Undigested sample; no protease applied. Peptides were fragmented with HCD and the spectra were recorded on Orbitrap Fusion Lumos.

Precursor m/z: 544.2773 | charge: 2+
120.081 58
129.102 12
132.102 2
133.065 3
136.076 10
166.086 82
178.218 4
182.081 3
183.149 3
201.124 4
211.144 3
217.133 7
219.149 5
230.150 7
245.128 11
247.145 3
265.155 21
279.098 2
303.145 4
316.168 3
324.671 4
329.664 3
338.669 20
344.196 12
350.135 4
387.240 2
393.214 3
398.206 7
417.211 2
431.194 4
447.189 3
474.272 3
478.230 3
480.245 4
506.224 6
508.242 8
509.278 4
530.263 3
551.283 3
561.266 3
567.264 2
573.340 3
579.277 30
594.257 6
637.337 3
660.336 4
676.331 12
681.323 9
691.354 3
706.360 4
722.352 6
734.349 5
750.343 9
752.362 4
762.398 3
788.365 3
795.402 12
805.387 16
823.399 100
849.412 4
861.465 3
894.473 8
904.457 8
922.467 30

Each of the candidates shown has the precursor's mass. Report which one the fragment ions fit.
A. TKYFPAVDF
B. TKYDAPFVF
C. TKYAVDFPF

B

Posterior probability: 99%
Assignments: F immonium (120.081) | Y immonium (136.076) | y1 (166.086) | internal PF-CO (217.133) | b2 (230.150) | internal PF (245.128) | y2-H2O (247.145) | y2 (265.155) | internal YD (279.098) | internal APF (316.168) | b6-H2O^2 (329.664) | b6^2 (338.669) | internal PFV (344.196) | internal YDA (350.135) | b3 (393.214) | internal DAPF (431.194) | internal YDAP (447.189) | internal KYDA (478.230) | a4 (480.245) | b4 (508.242) | y4 (509.278) | a5 (551.283) | b5-H2O (561.266) | b5 (579.277) | b6 (676.331) | a7 (795.402) | b7-H2O (805.387) | b7 (823.399) | a8 (894.473) | b8-H2O (904.457) | b8 (922.467)